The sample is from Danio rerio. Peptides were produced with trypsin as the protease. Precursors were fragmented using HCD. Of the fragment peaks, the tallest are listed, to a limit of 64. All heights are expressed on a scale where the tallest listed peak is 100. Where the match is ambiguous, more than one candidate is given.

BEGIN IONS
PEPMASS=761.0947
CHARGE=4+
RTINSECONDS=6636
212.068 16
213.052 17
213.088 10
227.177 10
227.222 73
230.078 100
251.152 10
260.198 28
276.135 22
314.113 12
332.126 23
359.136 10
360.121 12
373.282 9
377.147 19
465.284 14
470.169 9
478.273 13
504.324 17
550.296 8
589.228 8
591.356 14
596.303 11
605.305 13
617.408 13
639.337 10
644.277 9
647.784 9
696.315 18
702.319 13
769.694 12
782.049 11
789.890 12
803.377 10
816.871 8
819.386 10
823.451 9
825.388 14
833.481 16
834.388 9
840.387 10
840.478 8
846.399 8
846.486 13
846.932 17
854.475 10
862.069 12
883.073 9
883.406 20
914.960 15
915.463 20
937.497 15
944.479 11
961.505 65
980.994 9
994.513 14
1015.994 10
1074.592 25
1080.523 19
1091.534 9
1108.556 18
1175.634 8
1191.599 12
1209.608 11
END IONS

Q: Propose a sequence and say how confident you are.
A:
  DNFQETM[Oxidation]EAMHIMSFNHEEILSMLK (95%)

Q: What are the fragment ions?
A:
  260.20 y2
  478.27 y4
  591.36 y5
  833.48 y7
  550.30 y9^2+
  789.89 y13^2+
  914.96 y15^2+
  1015.99 y17^2+
  1080.52 y18^2+
  769.69 y19^3+
  803.38 y20^3+
  846.40 y21^3+
  230.08 b2
  377.15 b3
  212.07 b2-18
  213.05 b2-17
  359.14 b3-18
  360.12 b3-17
  332.13 internal-EAM
  915.46 y15^2+ 13C

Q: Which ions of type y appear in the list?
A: y2, y4, y5, y7, y9, y13, y15, y17, y18, y19, y20 and y21.